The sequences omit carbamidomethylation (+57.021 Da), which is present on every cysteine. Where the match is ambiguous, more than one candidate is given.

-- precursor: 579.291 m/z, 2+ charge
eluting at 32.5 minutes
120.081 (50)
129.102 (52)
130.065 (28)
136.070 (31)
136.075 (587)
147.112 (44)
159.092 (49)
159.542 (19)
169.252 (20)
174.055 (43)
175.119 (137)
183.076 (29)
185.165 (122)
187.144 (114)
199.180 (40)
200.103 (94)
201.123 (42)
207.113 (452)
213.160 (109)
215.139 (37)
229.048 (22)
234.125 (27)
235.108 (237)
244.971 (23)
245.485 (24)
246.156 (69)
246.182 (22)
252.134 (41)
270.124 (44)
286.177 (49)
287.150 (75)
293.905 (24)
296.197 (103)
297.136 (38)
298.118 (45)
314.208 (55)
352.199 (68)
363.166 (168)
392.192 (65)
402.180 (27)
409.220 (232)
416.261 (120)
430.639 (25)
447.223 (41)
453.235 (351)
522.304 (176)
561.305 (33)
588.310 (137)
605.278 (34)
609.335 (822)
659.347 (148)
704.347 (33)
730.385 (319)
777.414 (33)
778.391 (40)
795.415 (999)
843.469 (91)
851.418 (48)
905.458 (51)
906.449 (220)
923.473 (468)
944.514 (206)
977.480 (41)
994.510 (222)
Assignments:
y1	175.119
y2	246.156
y3	409.220
y4	522.304
y5	609.335
y6	795.415
y7	923.473
y8	994.510
b2	235.108
b3	363.166
y3-NH3	392.192
y6-NH3	778.391
y7-H2O	905.458
y7-NH3	906.449
y7-H2O++	453.235
y8-NH3	977.480
a2	207.113
internal-AQ	200.103
internal-SI	201.123
internal-QWS	402.180
imm. Y	136.075
imm. W	159.092
Possible sequences:
* YAQWSIYAR 0.99
Modified residues: none; Monoisotopic mass: 1156.5665 Da; Share of listed intensity explained: 68%; Bond coverage: 8 of 8; Species: Flavobacterium johnsoniae; Precursor neutral mass: 1156.567 Da; Termini: one end was not made by the enzyme

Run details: Organism(s): Flavobacterium johnsoniae UW101. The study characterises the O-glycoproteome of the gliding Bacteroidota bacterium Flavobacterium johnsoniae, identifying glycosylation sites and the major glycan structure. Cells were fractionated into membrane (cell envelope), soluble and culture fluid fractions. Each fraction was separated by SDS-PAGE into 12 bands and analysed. Sample details: strain: UW101; extract: SDS-PAGE gel bands, trypsin digest. Proteolysis was carried out with trypsin. The instrument in this experiment was Orbitrap Fusion Lumos.